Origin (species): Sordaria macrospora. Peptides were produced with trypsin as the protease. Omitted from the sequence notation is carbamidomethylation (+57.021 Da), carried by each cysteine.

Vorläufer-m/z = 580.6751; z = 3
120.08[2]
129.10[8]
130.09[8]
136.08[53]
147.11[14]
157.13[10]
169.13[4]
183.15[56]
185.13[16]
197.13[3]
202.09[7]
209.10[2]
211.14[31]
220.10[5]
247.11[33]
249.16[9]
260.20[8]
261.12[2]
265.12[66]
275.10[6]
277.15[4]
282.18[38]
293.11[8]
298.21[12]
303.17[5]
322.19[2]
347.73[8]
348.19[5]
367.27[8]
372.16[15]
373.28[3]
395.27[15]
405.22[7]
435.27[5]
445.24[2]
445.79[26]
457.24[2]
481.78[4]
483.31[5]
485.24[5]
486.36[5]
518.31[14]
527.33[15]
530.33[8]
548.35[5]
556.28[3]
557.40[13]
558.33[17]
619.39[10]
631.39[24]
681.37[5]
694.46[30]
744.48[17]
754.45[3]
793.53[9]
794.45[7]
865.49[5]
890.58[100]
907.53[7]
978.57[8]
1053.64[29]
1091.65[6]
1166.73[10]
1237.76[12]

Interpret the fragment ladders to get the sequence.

The uncharged mass of the precursor at m/z 580.6751 (3+) is 1739.003 Da.

From the C-terminus, the y series, with water plus one proton (19.018) as its origin:
y1 147.11: +128.09 = K
y2 260.20: +113.09 = L/I
y3 373.28: +113.08 = L/I
y4 486.36: +113.08 = L/I
y5 557.40: +71.04 = A
y6 694.46: +137.06 = H
y7 793.53: +99.07 = V
y8 890.58: +97.05 = P
y9 1053.64: +163.06 = Y
y10 1166.73: +113.09 = L/I
y11 1237.76: +71.03 = A
Intact peptide (MH+) less the final y ion: 502.25 = an unassigned stretch

Putting the steps together: {502.25}ALYPVHALLLK. This is not a full sequence. Any L could be I.

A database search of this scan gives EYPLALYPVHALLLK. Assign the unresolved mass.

Gap 502.25 -> EYPL (502.243)
The peptide's calculated mass is 1739.002 Da.

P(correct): 99%
Fragment matches:
890.58  y8
265.12  a2
183.15  int PL-CO
136.08  imm. Y
282.18  int PLA
211.14  int PL
694.46  y6
1053.64  y9
445.79  y8 2+
631.39  int PVHALL
558.33  int PLALY
185.13  int LA
372.16  b3-H2O
395.27  int PLAL
527.33  y9 2+
518.31  int PVHAL
147.11  y1
557.40  y5
1237.76  y11
298.21  int LAL
619.39  y11 2+
157.13  int LA-CO
1166.73  y10
249.16  int LY-CO
793.53  y7
347.73  y6 2+
129.10  y1-H2O
293.11  b2
130.09  y1-NH3
260.20  y2
405.22  int PVHA
275.10  b2-H2O
483.31  y13 3+
486.36  y4
485.24  b4-H2O
348.19  int ALY
435.27  int HALL
169.13  int PV-CO
277.15  int LY
197.13  int PV
556.28  b5-H2O
373.28  y3
445.24  int YPLA
322.19  int HAL
209.10  int HA
261.12  int YP